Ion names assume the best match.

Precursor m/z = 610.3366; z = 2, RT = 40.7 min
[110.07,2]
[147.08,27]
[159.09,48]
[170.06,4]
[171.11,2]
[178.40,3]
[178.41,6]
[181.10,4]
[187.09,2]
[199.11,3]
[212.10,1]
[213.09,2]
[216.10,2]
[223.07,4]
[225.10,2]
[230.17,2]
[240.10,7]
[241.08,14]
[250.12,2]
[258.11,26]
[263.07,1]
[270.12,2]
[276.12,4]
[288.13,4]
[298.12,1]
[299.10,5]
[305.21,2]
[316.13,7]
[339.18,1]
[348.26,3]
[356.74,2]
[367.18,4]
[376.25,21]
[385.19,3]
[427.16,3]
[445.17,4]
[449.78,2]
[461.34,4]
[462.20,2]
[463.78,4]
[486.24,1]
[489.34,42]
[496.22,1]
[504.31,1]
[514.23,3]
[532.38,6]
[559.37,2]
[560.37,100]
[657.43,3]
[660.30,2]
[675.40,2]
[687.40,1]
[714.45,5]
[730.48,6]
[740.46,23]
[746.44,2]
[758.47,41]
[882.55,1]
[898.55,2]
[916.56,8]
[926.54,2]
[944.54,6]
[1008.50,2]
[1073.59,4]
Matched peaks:
147.08: y1 +Q
276.12: y2 +E
462.20: y3 +W
660.30: y5 +PT
376.25: b1 +(tmtpro)-A
489.34: b2 +L
560.37: b3 +A
657.43: b4 +P
758.47: b5 +T
1073.59: b7 +WE
258.11: y2-H2O
445.17: y3-NH3
740.46: b5-H2O
926.54: b6-H2O
348.26: a1
461.34: a2
532.38: a3
730.48: a5
171.11: internal-PT-CO
181.10: internal-PT-H2O
199.11: internal-PT
270.12: internal-TW-H2O
288.13: internal-TW
298.12: internal-WE-H2O
316.13: internal-WE
367.18: internal-PTW-H2O
385.19: internal-PTW
514.23: internal-PTWE
159.09: Imm-W
305.21: cleaved tag
Suggested sequence: (tmtpro)-ALAPTWEQ
Probability: 99%
Formula: C50[13C]7H87N11[15N]2O16; Theoretical neutral mass: 1218.6569 Da; Explained intensity: 79%; Cleavages seen: 7 of 7; Protein: Thioredoxin domain-containing protein 5 (TXNDC5, Q8NBS9); Position in protein: 222-229; Species: Homo sapiens; Neutral mass: 1218.659 Da; Termini: one end was not made by the enzyme; Stretches of unproven order: none

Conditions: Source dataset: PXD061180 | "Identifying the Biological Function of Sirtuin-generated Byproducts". Origin (species): Homo sapiens. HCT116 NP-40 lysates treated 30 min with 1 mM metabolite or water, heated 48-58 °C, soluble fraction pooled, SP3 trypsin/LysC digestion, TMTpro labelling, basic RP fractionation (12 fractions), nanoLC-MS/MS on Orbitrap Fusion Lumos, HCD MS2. Proteolytic enzyme: trypsin. Note that the data were acquired on Orbitrap Fusion Lumos with HCD fragmentation.